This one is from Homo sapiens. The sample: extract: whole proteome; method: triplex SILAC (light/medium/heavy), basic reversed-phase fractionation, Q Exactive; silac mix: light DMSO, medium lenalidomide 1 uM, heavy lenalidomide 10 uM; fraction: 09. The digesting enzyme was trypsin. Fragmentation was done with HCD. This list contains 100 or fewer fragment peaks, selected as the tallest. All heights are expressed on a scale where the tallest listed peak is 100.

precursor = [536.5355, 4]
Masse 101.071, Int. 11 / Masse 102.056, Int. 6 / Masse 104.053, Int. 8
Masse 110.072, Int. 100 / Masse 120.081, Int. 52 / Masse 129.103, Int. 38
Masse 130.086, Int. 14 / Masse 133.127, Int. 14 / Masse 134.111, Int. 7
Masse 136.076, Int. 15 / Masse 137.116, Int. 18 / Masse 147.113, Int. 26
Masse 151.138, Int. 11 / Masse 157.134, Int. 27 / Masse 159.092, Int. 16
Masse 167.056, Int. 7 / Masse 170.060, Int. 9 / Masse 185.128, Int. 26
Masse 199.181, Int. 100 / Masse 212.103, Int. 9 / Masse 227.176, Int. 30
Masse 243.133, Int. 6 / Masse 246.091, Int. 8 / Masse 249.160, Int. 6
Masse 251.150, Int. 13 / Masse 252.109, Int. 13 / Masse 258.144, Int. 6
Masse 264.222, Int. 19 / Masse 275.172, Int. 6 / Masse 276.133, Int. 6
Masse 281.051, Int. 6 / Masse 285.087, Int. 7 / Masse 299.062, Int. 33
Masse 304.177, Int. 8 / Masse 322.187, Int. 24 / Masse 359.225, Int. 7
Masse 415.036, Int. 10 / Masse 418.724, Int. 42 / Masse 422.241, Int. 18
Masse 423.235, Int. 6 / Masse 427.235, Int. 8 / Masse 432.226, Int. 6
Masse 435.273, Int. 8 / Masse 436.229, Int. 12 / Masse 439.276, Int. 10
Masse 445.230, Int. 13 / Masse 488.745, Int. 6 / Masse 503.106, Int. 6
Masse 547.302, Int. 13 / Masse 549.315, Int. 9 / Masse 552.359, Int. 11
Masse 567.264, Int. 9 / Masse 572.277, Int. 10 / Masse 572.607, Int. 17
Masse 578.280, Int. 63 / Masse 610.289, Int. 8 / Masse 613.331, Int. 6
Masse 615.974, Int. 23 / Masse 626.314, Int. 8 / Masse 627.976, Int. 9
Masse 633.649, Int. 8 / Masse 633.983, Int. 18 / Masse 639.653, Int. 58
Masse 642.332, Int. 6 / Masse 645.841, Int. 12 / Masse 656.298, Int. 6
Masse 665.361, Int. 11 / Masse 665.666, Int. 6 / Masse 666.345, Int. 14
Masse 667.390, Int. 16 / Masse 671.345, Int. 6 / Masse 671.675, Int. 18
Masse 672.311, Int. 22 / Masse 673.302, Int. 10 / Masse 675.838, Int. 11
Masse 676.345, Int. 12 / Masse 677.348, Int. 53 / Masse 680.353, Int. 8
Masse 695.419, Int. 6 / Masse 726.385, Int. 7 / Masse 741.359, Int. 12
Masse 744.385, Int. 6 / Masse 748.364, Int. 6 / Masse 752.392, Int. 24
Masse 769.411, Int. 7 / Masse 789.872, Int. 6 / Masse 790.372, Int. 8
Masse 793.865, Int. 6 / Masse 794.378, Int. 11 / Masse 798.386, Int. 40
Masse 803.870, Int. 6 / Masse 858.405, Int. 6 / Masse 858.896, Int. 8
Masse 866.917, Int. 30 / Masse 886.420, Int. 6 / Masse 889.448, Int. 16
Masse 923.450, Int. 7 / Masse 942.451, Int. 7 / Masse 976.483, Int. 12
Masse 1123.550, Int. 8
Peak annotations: 101.071 is immonium Q | 104.053 is immonium M | 110.072 is immonium H | 120.081 is immonium F | 129.103 is y1-H2O | 130.086 is y1-NH3 | 147.113 is y1 | 157.134 is internal-LA-CO | 185.128 is internal-LA | 199.181 is a2 | 227.176 is b2 | 246.091 is internal-NM | 251.150 is internal-LH | 252.109 is internal-HN | 258.144 is y2-NH3 | 275.172 is y2 | 276.133 is internal-QF | 322.187 is internal-ALH | 422.241 is y3 | 435.273 is internal-LALH | 436.229 is y7-H2O++ | 445.230 is y7++ | 488.745 is y8++ | 578.280 is y14+++ | 615.974 is y15+++ | 626.314 is y10++ | 639.653 is y16+++ | 665.361 is y5 | 666.345 is b17+++ | 675.838 is y11++ | 676.345 is y11++ isotope | 677.348 is y17+++ | 741.359 is y12++ | 752.392 is y6 | 789.872 is y13-NH3++ | 790.372 is y13-NH3++ isotope | 798.386 is y13++ | 858.405 is y14-NH3++ | 866.917 is y14++ | 889.448 is y7 | 923.450 is y15++ | 976.483 is y8 | 1123.550 is y9
ID: ILALHNMVQFSHSKDFQK [firm]
Modified residues: none | Organism: Homo sapiens | Precursor neutral mass: 2142.113 Da